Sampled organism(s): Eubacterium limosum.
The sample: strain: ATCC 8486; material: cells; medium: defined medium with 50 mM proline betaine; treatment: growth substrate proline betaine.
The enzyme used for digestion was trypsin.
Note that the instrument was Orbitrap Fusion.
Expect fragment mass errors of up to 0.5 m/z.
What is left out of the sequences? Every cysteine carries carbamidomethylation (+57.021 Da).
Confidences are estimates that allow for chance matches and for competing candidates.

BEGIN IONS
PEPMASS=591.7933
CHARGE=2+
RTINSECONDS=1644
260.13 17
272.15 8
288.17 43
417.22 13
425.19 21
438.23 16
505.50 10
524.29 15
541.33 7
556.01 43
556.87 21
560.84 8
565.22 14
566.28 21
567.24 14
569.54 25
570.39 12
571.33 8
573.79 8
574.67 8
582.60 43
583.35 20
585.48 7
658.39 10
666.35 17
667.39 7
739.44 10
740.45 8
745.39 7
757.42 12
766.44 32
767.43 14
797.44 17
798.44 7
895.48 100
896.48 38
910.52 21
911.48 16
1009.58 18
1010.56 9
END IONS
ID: TWESIQSFGK, 0.99
Modifications: none
Theoretical neutral mass: 1181.5717 Da
Share of listed intensity explained: 47%
Bond coverage: 5 of 9
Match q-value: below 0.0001
Neutral mass: 1181.572 Da
Fragment assignments: 260.13 [a2]; 288.17 [b2]; 417.22 [b3]; 438.23 [y4]; 541.33 [y9++]; 566.28 [y5]; 582.60 [p-H2O++]; 745.39 [b6]; 766.44 [y7]; 767.43 [y7 iso1]; 895.48 [y8]; 896.48 [y8 iso1]